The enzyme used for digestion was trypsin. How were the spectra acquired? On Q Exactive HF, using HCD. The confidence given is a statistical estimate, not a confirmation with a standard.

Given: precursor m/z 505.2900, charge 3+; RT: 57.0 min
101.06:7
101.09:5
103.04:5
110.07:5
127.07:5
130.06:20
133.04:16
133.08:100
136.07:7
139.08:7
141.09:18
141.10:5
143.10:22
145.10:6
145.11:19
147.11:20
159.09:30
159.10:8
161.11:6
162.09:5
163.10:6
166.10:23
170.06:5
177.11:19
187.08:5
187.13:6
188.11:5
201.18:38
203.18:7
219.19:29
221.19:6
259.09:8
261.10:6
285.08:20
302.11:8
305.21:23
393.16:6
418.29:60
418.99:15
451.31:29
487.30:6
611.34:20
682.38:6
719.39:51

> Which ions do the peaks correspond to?
451.31 y1, 611.34 y2, 682.38 y3, 418.29 b1, 719.39 b3, 133.04 immonium C(cam), 159.09 immonium W, 305.21 cleaved tag

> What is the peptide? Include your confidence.
(itraq8)-IWDLAC(cam)K(itraq8) 0.95

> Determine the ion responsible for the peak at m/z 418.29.
m/z: 418.29 | Ion: b1 | Description: the first residue (I), charge 1+

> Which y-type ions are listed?
y1, y2 and y3.